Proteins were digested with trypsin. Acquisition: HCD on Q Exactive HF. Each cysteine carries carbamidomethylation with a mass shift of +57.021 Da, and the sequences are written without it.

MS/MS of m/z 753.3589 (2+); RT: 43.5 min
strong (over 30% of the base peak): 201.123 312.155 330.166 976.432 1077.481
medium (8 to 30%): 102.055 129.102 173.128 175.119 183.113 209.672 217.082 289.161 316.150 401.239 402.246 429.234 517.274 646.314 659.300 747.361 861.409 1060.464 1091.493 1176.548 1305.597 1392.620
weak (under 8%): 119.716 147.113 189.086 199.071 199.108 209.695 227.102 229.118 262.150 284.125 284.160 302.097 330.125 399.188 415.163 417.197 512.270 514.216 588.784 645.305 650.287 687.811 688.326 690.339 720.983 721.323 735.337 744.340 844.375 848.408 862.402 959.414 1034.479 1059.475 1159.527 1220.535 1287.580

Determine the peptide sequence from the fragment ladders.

The precursor is at m/z 753.3589, its charge is 2+, and its neutral mass is 1504.703 Da.

Take water plus a proton (19.018) as the start and read the y series from the C-terminus:
y1 175.119: +156.101 = R
y2 289.161: +114.042 = N
y3 402.246: +113.085 = L/I
y4 517.274: +115.028 = D
y5 646.314: +129.040 = E
y6 747.361: +101.047 = T
y7 861.409: +114.048 = N
y8 976.432: +115.023 = D
y9 1077.481: +101.049 = T
y10 1176.548: +99.067 = V
y11 1305.597: +129.049 = E
y12 1392.620: +87.023 = S
Last y -> MH+ (whole peptide): 113.09 = L/I

b ladder as read from the N-terminus, with a proton (1.007) as the base:
b2 201.123: +200.116 = possibly L/I + S, or T + V
b3 330.166: +129.043 = E
b4 429.234: +99.068 = V
b6 645.305: +216.071 = possibly D + T, or E + S

The matched sequence, ISEVTDNTEDLNR, has a theoretical mass of 1504.701 Da. These steps cannot tell L from I.

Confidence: 99%
Assigned peaks: 1077.481 is y9 | 312.155 is b3-H2O | 330.166 is b3 | 976.432 is y8 | 201.123 is b2 | 183.113 is b2-H2O | 1176.548 is y10 | 861.409 is y7 | 217.082 is internal SE | 316.150 is internal SEV | 747.361 is y6 | 646.314 is y5 | 517.274 is y4 | 402.246 is y3 | 1392.620 is y12 | 173.128 is a2 | 401.239 is a4 | 1305.597 is y11 | 429.234 is b4 | 1060.464 is y9-NH3 | 102.055 is Imm-E | 289.161 is y2 | 175.119 is y1 | 199.071 is internal SE-H2O | 687.811 is y12-H2O++ | 229.118 is internal EV | 1059.475 is y9-H2O | 189.086 is internal SE-CO | 959.414 is y8-NH3 | 417.197 is internal SEVT | 844.375 is y7-NH3 | 645.305 is b6 | 512.270 is b5-H2O | 1159.527 is y10-NH3 | 588.784 is y10++ | 1287.580 is y11-H2O